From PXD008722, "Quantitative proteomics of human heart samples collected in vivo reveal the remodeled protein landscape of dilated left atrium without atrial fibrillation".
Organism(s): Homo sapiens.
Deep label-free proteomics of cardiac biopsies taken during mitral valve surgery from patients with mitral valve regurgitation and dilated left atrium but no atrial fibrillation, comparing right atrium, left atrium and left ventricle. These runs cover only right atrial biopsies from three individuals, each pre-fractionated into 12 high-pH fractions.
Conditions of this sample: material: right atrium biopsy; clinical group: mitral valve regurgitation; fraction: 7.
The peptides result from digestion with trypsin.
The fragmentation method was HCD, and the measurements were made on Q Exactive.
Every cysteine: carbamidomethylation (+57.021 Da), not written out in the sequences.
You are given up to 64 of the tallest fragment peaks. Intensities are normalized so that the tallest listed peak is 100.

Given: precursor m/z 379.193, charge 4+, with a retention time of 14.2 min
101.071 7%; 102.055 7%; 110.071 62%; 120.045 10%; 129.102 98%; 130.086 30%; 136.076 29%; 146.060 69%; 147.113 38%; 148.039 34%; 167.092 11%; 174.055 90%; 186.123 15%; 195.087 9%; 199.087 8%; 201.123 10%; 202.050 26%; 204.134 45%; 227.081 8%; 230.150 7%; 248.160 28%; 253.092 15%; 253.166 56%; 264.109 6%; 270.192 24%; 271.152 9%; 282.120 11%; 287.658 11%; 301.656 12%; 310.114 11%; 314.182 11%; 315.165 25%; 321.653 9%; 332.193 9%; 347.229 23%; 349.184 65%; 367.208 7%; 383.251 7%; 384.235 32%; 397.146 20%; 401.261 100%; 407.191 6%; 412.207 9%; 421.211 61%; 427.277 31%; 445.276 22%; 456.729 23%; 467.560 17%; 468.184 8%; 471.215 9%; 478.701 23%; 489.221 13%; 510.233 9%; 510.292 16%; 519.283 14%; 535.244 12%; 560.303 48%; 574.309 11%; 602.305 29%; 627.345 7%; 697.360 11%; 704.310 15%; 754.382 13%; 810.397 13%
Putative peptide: LRNW(+31.99)ASGHDLQGK (probable, 90%)
PTMs: dioxidation on W4
Molecular formula: C64H100N22O21
Monoisotopic mass: 1512.7433 Da
Cleavages seen: 12 of 12
Protein's organism: Homo sapiens
Measured neutral mass: 1512.743 Da
Ions assigned: 129.102 (y1-H2O) | 349.184 (y6^2) | 110.071 (immonium H) | 421.211 (y8^2) | 253.166 (b2-NH3) | 560.303 (y5) | 204.134 (y2) | 147.113 (y1) | 384.235 (b3) | 130.086 (y1-NH3) | 602.305 (b4) | 315.165 (y3-NH3) | 270.192 (b2) | 456.729 (y9^2) | 445.276 (y4) | 397.146 (int(SGHD)) | 467.560 (y12^3) | 186.123 (y2-H2O) | 253.092 (int(HD)) | 754.382 (y7) | 489.221 (int(RNW(+31.99))) | 301.656 (b4^2) | 535.244 (b9^2) | 574.309 (a4) | 310.114 (int(GHD)) | 314.182 (y3-H2O) | 282.120 (int(SGH)) | 167.092 (int(GH-CO)) | 697.360 (y6) | 332.193 (y3) | 412.207 (y8-H2O^2) | 271.152 (int(RN)) | 195.087 (int(GH)) | 101.071 (immonium Q) | 367.208 (b3-NH3) | 264.109 (int(SGH-H2O))